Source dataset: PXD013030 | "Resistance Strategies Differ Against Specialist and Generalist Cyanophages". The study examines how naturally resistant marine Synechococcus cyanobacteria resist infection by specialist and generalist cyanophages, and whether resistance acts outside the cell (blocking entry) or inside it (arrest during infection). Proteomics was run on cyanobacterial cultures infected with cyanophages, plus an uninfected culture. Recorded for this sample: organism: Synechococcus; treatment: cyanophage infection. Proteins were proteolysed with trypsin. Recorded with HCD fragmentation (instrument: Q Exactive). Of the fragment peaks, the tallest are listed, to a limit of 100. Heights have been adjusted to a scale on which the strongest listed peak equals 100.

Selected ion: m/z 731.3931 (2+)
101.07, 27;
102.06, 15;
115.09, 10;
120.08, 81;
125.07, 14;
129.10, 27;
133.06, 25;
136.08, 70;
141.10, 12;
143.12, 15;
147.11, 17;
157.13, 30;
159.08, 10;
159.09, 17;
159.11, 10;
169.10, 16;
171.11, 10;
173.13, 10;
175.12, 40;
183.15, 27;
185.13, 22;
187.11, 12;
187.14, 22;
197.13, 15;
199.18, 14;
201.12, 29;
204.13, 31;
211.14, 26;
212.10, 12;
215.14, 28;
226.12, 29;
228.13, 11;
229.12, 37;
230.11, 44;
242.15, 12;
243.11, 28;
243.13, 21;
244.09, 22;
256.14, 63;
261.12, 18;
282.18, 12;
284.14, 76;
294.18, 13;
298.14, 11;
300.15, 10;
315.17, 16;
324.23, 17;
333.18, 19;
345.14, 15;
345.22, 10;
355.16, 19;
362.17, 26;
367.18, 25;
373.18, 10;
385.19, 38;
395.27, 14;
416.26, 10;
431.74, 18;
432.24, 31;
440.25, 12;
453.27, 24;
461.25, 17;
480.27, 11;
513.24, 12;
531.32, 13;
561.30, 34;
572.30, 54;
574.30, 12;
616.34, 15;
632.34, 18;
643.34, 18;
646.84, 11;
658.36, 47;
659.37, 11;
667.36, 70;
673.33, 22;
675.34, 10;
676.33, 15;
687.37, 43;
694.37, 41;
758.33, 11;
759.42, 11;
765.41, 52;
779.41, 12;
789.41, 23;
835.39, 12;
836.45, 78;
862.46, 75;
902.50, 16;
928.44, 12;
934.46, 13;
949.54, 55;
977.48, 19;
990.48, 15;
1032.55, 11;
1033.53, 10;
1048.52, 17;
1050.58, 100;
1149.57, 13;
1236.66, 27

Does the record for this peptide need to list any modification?
Modifications to report: none.

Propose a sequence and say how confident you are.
{"GAPWTLAAYVVEGK": "99%"}

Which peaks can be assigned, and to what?
y10 at 1050.58 | y8 at 836.45 | Y immonium at 136.08 | y12(2+) at 667.36 | y9 at 949.54 | y7 at 765.41 | y12-18(2+) at 658.36 | y6 at 694.37 | internal PWT at 385.19 | y4 at 432.24 | y2 at 204.13 | b3 at 226.12 | y1-18 at 129.10 | y11 at 1236.66 | a2 at 101.07 | internal PWT-18 at 367.18 | y3 at 333.18 | W immonium at 159.09 | y1 at 147.11 | y3-18 at 315.17 | E immonium at 102.06 | y5 at 531.32 | b5 at 513.24 | y2-17 at 187.11

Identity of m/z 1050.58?
It is y10 at m/z 1050.58: the last 10 residues (TLAAYVVEGK), charge 1+.

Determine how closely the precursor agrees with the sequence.
m/z (calc) = 731.3905; error = +3.6 ppm.

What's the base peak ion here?
The peak at m/z 1050.58 is assigned to y10, which represents the last 10 residues (TLAAYVVEGK), charge 1+.

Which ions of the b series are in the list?
b3 and b5.